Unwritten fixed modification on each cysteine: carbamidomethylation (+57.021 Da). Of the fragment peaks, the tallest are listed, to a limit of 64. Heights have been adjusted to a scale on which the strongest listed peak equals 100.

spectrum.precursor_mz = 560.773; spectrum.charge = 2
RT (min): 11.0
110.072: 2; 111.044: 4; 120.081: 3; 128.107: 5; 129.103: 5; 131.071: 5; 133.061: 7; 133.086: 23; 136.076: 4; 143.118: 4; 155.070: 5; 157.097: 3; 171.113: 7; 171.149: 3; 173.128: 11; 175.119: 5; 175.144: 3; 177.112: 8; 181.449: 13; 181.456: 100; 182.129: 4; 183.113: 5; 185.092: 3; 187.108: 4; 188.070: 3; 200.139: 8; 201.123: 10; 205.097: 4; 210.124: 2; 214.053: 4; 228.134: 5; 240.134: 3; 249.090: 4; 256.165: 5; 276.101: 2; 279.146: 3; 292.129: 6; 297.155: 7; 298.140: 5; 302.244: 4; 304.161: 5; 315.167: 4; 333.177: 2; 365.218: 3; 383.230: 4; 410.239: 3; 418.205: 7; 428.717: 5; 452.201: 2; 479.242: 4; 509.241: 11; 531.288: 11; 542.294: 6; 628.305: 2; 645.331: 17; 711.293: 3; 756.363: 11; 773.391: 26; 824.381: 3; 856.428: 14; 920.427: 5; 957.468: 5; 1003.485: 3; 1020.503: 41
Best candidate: no peptide assigned
Measured neutral mass: 1119.531 Da

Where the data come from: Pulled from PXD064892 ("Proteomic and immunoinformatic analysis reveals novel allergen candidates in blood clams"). The proteins were cleaved with trypsin. Acquisition was done on Orbitrap Exploris 240.